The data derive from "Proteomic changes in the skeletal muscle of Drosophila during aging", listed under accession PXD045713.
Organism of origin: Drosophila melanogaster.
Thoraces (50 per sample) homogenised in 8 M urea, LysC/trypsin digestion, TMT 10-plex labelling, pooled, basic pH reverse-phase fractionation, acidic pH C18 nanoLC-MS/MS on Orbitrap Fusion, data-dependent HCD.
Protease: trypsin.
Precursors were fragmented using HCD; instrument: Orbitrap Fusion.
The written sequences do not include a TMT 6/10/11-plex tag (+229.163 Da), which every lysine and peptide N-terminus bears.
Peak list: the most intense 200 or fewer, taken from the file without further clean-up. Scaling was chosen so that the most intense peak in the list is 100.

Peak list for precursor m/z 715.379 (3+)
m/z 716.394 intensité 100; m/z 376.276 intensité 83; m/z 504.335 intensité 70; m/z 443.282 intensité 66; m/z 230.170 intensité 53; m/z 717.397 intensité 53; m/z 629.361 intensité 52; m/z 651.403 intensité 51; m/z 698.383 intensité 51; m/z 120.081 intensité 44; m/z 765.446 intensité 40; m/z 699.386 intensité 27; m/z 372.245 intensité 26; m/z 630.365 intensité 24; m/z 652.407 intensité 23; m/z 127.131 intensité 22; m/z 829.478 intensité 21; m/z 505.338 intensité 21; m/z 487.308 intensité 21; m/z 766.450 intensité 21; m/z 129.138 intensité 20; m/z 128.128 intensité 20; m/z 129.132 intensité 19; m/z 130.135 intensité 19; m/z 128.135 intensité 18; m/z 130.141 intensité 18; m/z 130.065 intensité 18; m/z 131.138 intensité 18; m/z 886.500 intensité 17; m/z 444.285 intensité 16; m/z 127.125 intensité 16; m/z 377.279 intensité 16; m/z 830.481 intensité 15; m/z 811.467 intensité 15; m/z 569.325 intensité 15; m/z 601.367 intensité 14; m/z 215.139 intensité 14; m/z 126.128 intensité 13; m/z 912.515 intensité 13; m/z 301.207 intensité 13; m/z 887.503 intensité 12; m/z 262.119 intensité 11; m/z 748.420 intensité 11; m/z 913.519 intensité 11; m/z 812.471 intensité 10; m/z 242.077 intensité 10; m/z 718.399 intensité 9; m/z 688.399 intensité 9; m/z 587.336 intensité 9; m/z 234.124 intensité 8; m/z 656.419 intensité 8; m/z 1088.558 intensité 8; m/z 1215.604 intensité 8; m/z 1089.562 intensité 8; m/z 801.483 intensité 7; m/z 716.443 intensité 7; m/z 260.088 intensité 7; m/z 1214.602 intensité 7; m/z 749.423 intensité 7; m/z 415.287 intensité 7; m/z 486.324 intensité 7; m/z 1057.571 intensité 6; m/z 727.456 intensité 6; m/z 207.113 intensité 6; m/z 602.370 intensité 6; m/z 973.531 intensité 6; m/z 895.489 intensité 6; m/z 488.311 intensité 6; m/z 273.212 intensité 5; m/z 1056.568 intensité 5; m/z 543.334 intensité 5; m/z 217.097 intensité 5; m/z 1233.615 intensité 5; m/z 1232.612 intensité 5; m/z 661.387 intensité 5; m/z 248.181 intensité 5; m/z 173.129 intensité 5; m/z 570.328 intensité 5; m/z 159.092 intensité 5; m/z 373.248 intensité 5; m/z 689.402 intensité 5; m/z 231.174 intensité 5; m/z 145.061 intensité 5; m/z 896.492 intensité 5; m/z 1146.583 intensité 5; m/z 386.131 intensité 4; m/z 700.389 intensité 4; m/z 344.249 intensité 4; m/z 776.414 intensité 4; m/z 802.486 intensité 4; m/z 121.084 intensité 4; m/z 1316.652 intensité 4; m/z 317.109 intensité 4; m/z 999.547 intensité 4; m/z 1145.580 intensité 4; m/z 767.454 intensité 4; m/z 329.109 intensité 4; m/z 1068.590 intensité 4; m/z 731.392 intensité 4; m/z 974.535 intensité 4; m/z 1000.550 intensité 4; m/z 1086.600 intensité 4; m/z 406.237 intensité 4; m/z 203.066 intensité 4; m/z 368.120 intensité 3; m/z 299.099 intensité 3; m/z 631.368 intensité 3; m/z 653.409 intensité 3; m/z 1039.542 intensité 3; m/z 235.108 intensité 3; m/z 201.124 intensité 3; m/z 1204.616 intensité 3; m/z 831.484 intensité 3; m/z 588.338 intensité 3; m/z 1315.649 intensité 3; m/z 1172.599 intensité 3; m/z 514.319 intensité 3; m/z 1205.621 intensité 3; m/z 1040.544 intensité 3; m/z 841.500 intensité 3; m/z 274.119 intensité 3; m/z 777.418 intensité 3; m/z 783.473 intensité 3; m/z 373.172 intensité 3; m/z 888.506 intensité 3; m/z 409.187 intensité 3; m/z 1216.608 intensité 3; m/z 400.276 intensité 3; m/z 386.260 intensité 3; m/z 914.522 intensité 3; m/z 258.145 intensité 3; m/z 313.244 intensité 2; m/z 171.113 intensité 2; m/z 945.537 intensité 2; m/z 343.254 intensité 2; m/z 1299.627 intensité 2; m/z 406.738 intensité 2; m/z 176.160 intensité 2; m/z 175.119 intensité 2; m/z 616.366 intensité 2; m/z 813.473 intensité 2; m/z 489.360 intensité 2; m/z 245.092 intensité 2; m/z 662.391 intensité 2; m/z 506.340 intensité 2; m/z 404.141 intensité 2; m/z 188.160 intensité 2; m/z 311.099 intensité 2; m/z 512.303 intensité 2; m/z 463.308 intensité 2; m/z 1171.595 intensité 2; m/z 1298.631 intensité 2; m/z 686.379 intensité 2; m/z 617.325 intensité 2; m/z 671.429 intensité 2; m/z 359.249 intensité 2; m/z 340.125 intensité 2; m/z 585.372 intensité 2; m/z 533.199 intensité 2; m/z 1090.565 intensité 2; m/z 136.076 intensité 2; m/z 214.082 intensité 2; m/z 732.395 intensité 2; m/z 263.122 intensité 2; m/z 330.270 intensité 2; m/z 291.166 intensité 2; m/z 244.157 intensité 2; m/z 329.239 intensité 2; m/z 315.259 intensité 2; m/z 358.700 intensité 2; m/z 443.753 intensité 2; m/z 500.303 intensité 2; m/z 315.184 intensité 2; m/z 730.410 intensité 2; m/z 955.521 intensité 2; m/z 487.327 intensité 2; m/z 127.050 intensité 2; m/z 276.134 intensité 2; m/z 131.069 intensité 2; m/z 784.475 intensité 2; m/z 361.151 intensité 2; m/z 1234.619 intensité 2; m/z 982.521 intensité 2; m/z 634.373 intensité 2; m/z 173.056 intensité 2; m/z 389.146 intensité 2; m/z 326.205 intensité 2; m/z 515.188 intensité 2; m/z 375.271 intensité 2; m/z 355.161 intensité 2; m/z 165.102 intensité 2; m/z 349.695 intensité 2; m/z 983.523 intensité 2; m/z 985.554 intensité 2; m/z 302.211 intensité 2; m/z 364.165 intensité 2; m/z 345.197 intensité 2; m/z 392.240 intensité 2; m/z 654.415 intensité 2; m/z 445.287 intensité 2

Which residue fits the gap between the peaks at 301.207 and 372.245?
The interval measures 71.038 and matches alanine (A), residue mass 71.037.

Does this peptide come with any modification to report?
No, none.

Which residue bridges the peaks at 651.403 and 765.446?
The gap equals 114.043 and corresponds to asparagine (N), which has a residue mass of 114.043.

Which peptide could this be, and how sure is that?
AAAWSIGSDGSFNFQK
Est. probability: 0.99
Could also be: none close

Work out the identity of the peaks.
120.08 F immonium, 121.08 F immonium 13C, 126.13 reporter ion, 127.05 internal-GS-H2O, 127.13 reporter ion, 127.13 reporter ion, 128.13 reporter ion, 128.14 reporter ion, 129.13 reporter ion, 129.14 reporter ion, 130.14 reporter ion, 130.14 reporter ion, 131.14 reporter ion, 145.06 internal-GS, 159.09 W immonium, 171.11 internal-IG, 173.06 internal-DG, 173.13 internal-SI-CO, 201.12 internal-SI, 203.07 internal-SD, 207.11 internal-SF-CO, 217.10 internal-SF-H2O, 230.17 tag ion, 231.17 tag ion 13C, 234.12 internal-FN-CO, 235.11 internal-SF, 242.08 internal-GSD-H2O, 244.16 y2-NH3^2, 258.15 internal-SIG, 260.09 internal-GSD, 262.12 internal-FN, 263.12 internal-FN 13C, 273.21 a1, 274.12 internal-WS, 276.13 internal-FQ, 301.21 b1, 302.21 b1 13C, 317.11 internal-GSDG, 326.21 y3^2, 344.25 a2, 359.25 y1-NH3, 372.25 b2, 373.17 internal-IGSD, 373.25 b2 13C, 376.28 y1, 377.28 y1 13C, 409.19 internal-FNF, 415.29 a3, 443.28 b3, 444.29 b3 13C, 445.29 b3 13C2, 486.32 y2-H2O, 487.31 y2-NH3, 487.33 y2-H2O 13C, 488.31 y2-NH3 13C, 504.34 y2, 505.34 y2 13C, 506.34 y2 13C2, 601.37 a4, 602.37 a4 13C, 629.36 b4, 630.37 b4 13C, 631.37 b4 13C2, 634.37 y3-NH3, 651.40 y3, 652.41 y3 13C, 653.41 y3 13C2, 654.42 y3 13C3, 698.38 b5-H2O, 699.39 b5-H2O 13C, 700.39 b5-H2O 13C2, 748.42 y4-NH3, 749.42 y4-NH3 13C, 765.45 y4, 766.45 y4 13C, 767.45 y4 13C2, 801.48 a6, 802.49 a6 13C, 811.47 b6-H2O, 812.47 b6-H2O 13C, 813.47 b6-H2O 13C2, 829.48 b6, 830.48 b6 13C, 831.48 b6 13C2, 886.50 b7, 887.50 b7 13C, 888.51 b7 13C2, 895.49 y5-NH3, 896.49 y5-NH3 13C, 912.52 y5, 913.52 y5 13C, 914.52 y5 13C2, 945.54 a8, 955.52 b8-H2O, 973.53 b8, 974.54 b8 13C, 982.52 y6-NH3, 983.52 y6-NH3 13C, 999.55 y6, 1000.55 y6 13C, 1039.54 y7-NH3, 1040.54 y7-NH3 13C, 1056.57 y7, 1057.57 y7 13C, 1088.56 b9, 1089.56 b9 13C, 1090.57 b9 13C2, 1145.58 b10, 1146.58 b10 13C, 1171.60 y8, 1172.60 y8 13C, 1204.62 a11, 1205.62 a11 13C, 1214.60 b11-H2O, 1215.60 b11-H2O 13C, 1216.61 b11-H2O 13C2, 1232.61 b11, 1233.62 b11 13C, 1234.62 b11 13C2, 1298.63 y10-NH3, 1299.63 y10-NH3 13C, 1315.65 y10, 1316.65 y10 13C

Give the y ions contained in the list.
y1, y2, y3, y4, y5, y6, y7, y8 and y10.

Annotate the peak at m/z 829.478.
m/z 829.478: b6, the first 6 residues (AAAWSI), charge 1+.

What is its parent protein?
Apolipophorins (apolpp, Q9V496), residues 1217 to 1232.

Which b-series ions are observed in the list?
b1, b2, b3, b4, b6, b7, b8, b9, b10 and b11.